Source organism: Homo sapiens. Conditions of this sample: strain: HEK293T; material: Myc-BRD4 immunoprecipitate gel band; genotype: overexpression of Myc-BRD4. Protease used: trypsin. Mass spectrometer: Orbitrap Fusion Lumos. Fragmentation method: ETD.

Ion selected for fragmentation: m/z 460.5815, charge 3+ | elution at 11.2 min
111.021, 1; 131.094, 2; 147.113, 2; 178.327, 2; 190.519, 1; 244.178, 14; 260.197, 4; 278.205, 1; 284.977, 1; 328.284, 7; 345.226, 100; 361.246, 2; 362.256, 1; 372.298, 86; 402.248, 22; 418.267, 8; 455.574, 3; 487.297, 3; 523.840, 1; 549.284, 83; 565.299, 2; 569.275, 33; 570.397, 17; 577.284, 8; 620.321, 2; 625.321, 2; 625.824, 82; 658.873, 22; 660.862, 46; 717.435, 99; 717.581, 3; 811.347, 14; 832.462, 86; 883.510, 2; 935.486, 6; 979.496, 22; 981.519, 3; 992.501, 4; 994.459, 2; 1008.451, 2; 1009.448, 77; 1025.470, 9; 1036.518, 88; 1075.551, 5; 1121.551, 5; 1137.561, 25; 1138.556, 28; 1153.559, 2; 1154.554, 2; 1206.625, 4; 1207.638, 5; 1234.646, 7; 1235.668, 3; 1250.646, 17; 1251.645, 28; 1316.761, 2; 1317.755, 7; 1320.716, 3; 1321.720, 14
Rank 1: IIKTPM[Oxidation]DM[Oxidation]GTIK, 99%
Molecular formula: C59H106N14O19S2
Monoisotopic mass: 1378.7200 Da
Precursor mass error: +1.9 ppm
Matched intensity: 79%
Bonds covered: 8 of 11
Source protein: Bromodomain-containing protein 4 (BRD4, O60885)
Residues: 100-111
Taxon: Homo sapiens
Observed mass: 1378.723 Da
Peaks accounted for: 131.094 z1; 147.113 y1; 244.178 z2; 260.197 y2; 345.226 z3; 361.246 y3; 372.298 c3; 402.248 z4; 418.267 y4; 549.284 z5; 565.299 y5; 570.397 c5; 625.824 c11^2+; 717.435 c6; 811.347 z7; 832.462 c7; 979.496 c8; 1009.448 z9; 1025.470 y9; 1036.518 c9; 1137.561 c10; 1138.556 z10+H; 1153.559 y10; 1154.554 y10 M+1; 1250.646 c11